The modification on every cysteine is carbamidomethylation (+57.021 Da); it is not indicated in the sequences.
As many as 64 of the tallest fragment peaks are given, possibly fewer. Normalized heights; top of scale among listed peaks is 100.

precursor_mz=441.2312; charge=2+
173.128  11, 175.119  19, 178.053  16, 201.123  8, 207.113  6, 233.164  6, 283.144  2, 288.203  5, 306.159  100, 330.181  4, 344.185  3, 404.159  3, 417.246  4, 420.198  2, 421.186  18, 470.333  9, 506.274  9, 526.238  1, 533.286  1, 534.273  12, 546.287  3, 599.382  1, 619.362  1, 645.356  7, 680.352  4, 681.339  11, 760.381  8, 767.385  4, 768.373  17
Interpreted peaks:
175.119 y(1)+ +R
306.159 y(2)+ +M
421.186 y(3)+ +N[+0.9840]
534.273 y(4)+ +L
681.339 y(5)+ +F
768.373 y(6)+ +S
201.123 b(2)+ +LS
404.159 y(3)-NH3+
330.181 b(3)-H2O+
173.128 a(2)+
Candidate sequences:
  LSFLN[+0.9840]MR [confident, 99%]
Precursor error: +0.2 ppm; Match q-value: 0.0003

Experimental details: Sample: Salmo salar. Sample details: material: blood plasma. Protease for the digest: trypsin. Mass spectrometer: Q Exactive.